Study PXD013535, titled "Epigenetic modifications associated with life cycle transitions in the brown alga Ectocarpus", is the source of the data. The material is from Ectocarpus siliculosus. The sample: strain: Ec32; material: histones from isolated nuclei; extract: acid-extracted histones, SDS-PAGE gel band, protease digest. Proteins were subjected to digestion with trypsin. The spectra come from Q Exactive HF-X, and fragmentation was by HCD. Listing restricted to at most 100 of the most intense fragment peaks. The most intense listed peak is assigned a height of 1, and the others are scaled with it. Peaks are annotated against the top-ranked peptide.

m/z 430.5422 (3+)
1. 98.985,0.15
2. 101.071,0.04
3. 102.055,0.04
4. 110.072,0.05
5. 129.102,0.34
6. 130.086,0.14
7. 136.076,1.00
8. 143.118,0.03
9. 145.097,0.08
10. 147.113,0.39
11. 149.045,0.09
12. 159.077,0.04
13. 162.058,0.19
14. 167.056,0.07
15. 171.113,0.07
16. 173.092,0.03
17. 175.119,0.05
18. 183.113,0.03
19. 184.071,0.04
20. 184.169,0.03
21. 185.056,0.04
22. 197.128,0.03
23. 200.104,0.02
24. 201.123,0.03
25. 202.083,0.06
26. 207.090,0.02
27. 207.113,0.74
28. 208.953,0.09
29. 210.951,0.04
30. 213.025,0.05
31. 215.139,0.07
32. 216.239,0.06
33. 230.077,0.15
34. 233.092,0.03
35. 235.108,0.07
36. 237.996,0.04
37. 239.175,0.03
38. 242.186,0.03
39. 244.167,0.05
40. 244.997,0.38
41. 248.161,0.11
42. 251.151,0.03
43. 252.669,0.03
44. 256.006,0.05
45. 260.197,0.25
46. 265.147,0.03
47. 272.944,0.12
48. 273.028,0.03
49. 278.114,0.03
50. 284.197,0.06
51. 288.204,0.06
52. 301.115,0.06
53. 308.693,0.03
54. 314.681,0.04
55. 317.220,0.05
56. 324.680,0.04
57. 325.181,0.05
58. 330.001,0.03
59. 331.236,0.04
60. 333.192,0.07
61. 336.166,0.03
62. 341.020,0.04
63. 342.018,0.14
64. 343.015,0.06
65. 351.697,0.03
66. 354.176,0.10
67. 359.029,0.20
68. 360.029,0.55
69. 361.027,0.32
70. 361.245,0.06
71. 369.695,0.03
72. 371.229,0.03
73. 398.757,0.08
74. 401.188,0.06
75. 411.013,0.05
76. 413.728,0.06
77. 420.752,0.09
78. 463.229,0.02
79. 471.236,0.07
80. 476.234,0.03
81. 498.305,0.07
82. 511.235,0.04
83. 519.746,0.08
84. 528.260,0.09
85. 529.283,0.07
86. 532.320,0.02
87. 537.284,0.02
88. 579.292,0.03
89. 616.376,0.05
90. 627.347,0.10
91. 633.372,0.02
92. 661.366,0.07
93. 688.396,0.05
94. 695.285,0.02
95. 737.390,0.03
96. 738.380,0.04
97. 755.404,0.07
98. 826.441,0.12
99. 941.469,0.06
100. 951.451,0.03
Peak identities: 101.071 imm. Q, 102.055 imm. E, 110.072 imm. H, 129.102 y1-H2O, 130.086 y1-NH3, 136.076 imm. Y, 147.113 y1, 207.113 a2, 235.108 b2, 248.161 y2, 301.115 internal-NDA, 361.245 y3, 369.695 y6-NH3++, 413.728 y7++, 471.236 y8++, 498.305 y4, 519.746 y9-NH3++, 528.260 y9++, 627.347 y5, 737.390 y6-H2O, 738.380 y6-NH3, 755.404 y6, 826.441 y7, 941.469 y8
Match: AYNDAQEHLTK (0.99)
PTMs: none
Calculated monoisotopic mass: 1288.6048 Da
Mass error: -0.0 ppm
Matched intensity: 41%
Backbone bonds with an ion: 9 of 10
Source protein: Extrinsic protein in photosystem II (Esi_0099_0089, D8LUC2)
Taxon: Ectocarpus siliculosus
Neutral mass: 1288.605 Da
Order taken from the database: A1-Y2